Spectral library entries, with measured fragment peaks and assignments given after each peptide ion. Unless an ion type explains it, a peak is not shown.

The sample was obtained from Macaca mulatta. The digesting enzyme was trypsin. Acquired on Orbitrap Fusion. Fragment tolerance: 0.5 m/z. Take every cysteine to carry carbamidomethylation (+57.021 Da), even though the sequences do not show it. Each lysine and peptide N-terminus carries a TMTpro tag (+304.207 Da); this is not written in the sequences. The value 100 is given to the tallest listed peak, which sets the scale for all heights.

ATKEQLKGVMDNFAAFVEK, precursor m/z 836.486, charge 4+
451.38 = 15 y1
580.38 = 50 y2
679.49 = 34 y3
816.46 = 100 y12^2
826.58 = 13 y4
879.55 = 15 y5-H2O
888.91 = 36 b16^3
897.48 = 27 y5
922.16 = 80 b17^3
965.31 = 35 b18^3
Confidence: near certain

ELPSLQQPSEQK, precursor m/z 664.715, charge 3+
422.73 = 8 b5^2
446.76 = 100 y5^2
451.32 = 30 y1
486.70 = 20 b6^2
510.79 = 23 y6^2
547.29 = 18 b2
550.78 = 43 b7^2
574.79 = 8 y7^2
579.36 = 34 y2
580.19 = 7 y2+i
599.30 = 8 b8^2
698.30 = 7 b10-H2O^2
707.34 = 7 b10^2
708.37 = 12 y3
731.37 = 11 b4
771.34 = 8 b11^2
844.49 = 24 b5
845.38 = 8 b5+i
892.48 = 76 y5
893.43 = 22 y5+i
972.53 = 24 b6
973.49 = 7 b6+i
1020.42 = 7 y6
1100.59 = 88 b7
1101.58 = 36 b7+i
Confidence: near certain

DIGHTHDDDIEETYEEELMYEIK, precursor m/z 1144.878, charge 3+
451.34 = 52 y1
564.40 = 51 y2
655.80 = 14 b9^2
693.50 = 56 y3
841.41 = 15 b12^2
856.51 = 100 y4
857.53 = 32 y4+i
882.86 = 14 b13-H2O^2
987.57 = 81 y5
988.55 = 27 y5+i
1037.99 = 27 b15^2
1100.66 = 31 y6
1101.65 = 15 y6+i
1102.50 = 30 b16^2
1167.03 = 57 b17^2
1223.59 = 92 b18^2
1229.72 = 18 y7
1289.09 = 58 b19^2
1358.73 = 22 y8
1370.62 = 57 b20^2
1435.18 = 81 b21^2
1487.83 = 16 y9
1491.65 = 56 b22^2
Confidence: near certain

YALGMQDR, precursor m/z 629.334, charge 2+
468.21 = 29 b1
539.22 = 87 b2
620.26 = 50 p-H2O^2
652.44 = 67 b3
709.52 = 60 b4
790.35 = 52 y7
1083.52 = 100 b7
1084.59 = 40 b7+i
Confidence: near certain

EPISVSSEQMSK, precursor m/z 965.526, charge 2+
434.23 = 39 b1
538.31 = 18 y2
644.37 = 17 b3
669.37 = 18 y3
797.33 = 14 y4
812.43 = 16 b5-H2O
830.41 = 15 b5
926.37 = 42 y5
956.32 = 14 p-H2O^2
1100.53 = 43 y7
1133.49 = 14 b8
1286.57 = 29 y9
1496.74 = 100 y11
1497.71 = 36 y11+i
Confidence: near certain